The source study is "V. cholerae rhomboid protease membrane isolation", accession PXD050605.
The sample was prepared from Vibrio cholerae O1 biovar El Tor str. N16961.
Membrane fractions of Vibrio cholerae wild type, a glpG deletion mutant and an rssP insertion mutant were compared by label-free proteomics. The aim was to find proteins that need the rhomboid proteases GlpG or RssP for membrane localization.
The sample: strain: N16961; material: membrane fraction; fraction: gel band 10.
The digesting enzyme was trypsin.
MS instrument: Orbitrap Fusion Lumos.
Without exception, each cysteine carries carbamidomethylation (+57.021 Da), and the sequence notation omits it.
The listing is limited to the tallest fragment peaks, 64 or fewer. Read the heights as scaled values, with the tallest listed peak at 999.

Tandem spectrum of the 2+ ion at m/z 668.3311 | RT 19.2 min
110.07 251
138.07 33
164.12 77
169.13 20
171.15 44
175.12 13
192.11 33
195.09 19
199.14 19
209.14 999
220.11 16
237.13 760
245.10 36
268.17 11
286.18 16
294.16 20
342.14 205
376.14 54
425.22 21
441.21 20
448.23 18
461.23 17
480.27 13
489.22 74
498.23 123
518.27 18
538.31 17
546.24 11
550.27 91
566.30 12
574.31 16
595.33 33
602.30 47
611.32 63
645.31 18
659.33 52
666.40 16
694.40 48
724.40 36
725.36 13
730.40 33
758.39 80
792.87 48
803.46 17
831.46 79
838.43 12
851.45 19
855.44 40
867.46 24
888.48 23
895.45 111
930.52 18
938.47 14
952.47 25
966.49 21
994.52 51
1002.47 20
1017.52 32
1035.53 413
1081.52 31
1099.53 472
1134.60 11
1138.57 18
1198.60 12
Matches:
* HVPM[Oxidation]MLIGVHGE [high]
* HVPMM[Oxidation]LIGVHGE [very low]
Modified residues: oxidation on M4
Molecular formula: C58H94N16O16S2
Cleavages seen: 10 of 11
Neutral mass: 1334.648 Da
Order not shown by the fragments: G11-E12
Peak labels, assuming the first: y_3 342.14; y_4 441.21; y_5 498.23; y_6 611.32; y_7 724.40; y_8 855.44; y_9 1002.47; y_10 1099.53; y_10^2 550.27; y_11 1198.60; b_2 237.13; b_7 838.43; b_8 895.45; b_8^2 448.23; b_9 994.52; b_10^2 566.30; y_9-CH4SO 938.47; y_10-CH4SO 1035.53; y_10-H2O 1081.52; y_10-CH4SO^2 518.27; y_11-CH4SO 1134.60; b_8-CH4SO 831.46; b_9-CH4SO 930.52; a_2 209.14; a_8 867.46; prec-H2O^2 659.33; HG internal 195.09; PM[Oxidation] internal 245.10; GVH internal 294.16; PM[Oxidation]M internal 376.14; PM[Oxidation]ML internal 489.22; PM[Oxidation]MLI internal 602.30; immonium H 110.07